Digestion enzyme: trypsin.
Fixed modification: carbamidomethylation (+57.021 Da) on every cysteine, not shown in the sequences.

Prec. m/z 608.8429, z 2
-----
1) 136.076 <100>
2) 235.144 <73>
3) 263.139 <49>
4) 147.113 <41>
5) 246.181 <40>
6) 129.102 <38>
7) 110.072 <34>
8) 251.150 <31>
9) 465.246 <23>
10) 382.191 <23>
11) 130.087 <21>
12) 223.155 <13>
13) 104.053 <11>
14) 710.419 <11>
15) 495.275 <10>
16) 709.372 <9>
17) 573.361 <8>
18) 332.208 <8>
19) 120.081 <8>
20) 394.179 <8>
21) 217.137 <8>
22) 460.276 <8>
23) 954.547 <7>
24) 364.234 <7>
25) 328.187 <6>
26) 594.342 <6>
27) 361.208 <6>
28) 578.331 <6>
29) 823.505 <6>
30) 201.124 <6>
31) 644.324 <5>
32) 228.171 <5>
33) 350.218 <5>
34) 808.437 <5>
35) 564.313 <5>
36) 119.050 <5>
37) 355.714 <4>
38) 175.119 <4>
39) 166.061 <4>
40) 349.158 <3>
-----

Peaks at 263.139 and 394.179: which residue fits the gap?
Delta = 131.040; match: methionine (M) (residue mass 131.040).

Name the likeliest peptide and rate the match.
YVMIHLVN[Deamidated]VK
Certainty: confident

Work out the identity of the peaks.
y1 147.113; y2 246.181; y3 361.208; y4 460.276; y5 573.361; y6 710.419; y6++ 355.714; y7 823.505; y8 954.547; b2 263.139; b3 394.179; b5 644.324; y1-H2O 129.102; y1-NH3 130.087; y2-H2O 228.171; a2 235.144; internal IH-CO 223.155; internal IH 251.150; internal LVN[Deamidated] 328.187; internal HLV 350.218; internal IHL 364.234; internal MIH 382.191; internal HLVN[Deamidated] 465.246; internal MIHL 495.275; imm. M 104.053; imm. H 110.072; imm. Y 136.076

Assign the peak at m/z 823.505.
It is y7 at m/z 823.505: the last 7 residues (IHLVNVK), charge 1+.

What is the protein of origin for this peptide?
RCG31930 (Mup4, A0A8I6A4R9), residues 119 to 128.

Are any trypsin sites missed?
It has none.

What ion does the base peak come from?
At m/z 136.076 the ion is imm. Y, which denotes the immonium ion of tyrosine.